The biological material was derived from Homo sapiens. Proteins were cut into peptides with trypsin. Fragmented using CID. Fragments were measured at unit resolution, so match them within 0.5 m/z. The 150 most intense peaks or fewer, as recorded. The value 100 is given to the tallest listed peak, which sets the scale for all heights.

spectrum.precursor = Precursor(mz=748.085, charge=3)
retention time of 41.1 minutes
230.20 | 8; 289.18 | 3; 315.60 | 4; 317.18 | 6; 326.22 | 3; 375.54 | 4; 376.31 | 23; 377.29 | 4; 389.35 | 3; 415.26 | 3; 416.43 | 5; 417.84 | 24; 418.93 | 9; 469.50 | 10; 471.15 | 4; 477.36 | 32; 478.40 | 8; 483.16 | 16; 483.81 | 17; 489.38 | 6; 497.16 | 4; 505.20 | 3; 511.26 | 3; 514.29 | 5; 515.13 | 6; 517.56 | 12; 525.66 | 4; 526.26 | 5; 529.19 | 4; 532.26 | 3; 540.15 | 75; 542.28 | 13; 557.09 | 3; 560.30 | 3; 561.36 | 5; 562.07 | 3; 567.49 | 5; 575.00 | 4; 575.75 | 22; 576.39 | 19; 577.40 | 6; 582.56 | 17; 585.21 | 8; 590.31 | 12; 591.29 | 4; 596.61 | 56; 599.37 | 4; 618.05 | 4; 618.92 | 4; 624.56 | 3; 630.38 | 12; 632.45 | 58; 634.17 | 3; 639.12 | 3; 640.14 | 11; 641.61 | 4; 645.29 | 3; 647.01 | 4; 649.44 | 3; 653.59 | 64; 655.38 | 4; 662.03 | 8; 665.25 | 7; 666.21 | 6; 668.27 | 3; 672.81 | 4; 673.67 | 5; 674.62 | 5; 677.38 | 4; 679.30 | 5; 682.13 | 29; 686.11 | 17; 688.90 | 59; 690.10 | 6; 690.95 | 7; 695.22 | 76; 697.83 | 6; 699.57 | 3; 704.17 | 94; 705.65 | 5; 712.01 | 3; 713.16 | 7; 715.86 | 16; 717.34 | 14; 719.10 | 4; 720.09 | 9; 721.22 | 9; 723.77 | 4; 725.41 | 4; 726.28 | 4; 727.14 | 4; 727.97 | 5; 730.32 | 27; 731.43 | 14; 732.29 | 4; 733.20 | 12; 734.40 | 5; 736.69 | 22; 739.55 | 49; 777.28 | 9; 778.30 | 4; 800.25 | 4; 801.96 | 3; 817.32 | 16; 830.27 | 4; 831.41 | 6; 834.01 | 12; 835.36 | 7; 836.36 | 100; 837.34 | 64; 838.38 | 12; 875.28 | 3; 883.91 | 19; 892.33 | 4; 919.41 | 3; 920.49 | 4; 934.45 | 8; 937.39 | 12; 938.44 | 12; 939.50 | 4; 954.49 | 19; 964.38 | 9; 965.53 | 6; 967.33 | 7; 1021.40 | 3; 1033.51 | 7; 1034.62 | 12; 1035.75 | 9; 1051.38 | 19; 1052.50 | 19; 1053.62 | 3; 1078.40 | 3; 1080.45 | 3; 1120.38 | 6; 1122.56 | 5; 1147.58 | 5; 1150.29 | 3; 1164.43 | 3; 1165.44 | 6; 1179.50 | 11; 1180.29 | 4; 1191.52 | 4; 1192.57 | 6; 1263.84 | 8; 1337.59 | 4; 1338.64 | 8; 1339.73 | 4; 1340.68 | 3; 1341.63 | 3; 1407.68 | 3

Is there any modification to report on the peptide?
Yes, the peptide is modified: a TMT 6/10/11-plex tag on the N-terminus and a TMT 6/10/11-plex tag on K16.

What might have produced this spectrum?
[TMT6plex]-QGPQHGMLINTPYVTK[TMT6plex] 99%

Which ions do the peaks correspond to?
- 376.31: y1
- 477.36: y2
- 576.39: y3
- 739.55: y4
- 836.36: y5
- 469.50: y6(2+)
- 1051.38: y7
- 415.26: b2
- 777.28: b5
- 417.84: b6(2+)
- 540.15: b8(2+)
- 596.61: b9(2+)
- 653.59: b10(2+)
- 704.17: b11(2+)
- 834.01: b13(2+)
- 883.91: b14(2+)
- 1034.62: y7-NH3
- 377.29: y1 M+1
- 478.40: y2 M+1
- 577.40: y3 M+1
- 778.30: b5 M+1
- 837.34: y5 M+1
- 1035.75: y7-NH3 M+1

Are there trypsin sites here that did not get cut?
Zero missed sites.